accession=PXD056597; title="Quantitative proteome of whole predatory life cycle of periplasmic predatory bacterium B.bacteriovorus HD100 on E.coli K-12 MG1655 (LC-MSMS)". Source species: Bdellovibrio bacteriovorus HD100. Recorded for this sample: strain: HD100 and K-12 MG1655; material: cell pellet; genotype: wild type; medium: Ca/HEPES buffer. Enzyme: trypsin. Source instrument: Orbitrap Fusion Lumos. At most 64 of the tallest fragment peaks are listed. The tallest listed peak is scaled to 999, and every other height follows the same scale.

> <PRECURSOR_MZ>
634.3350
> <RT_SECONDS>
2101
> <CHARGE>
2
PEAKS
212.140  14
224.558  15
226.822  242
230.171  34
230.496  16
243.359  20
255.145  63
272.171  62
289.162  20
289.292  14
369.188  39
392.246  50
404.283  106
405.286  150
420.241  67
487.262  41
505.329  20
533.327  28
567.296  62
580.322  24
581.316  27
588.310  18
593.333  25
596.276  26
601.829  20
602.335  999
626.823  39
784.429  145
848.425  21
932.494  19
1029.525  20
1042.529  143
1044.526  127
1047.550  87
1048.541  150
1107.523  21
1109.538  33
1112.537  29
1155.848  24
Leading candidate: [+304.2071]-DLM[+15.9949]TTNPR
Confidence: 90%
Mods: a TMTpro tag on the N-terminus and oxidation on M3 | Molecular formula: C46[13C]7H91N13[15N]2O18S | Calculated mass: 1266.6563 Da | Bonds covered: 5 of 7 | Protein: Polysialic acid capsule expression protein (kpsF, Q6MPN9) | Residues: 268-275 | Protein's organism: Bdellovibrio bacteriovorus | Order not shown by the fragments: T5-N6, P7-R8
Fragment matches:
  255.145 y2-17
  272.171 y2
  369.188 y3-17
  392.246 a1
  420.241 b1
  487.262 y4
  505.329 a2
  533.327 b2
  588.310 y5
  602.335 p-64^2+
  784.429 y7-64
  848.425 y7
  932.494 b6-64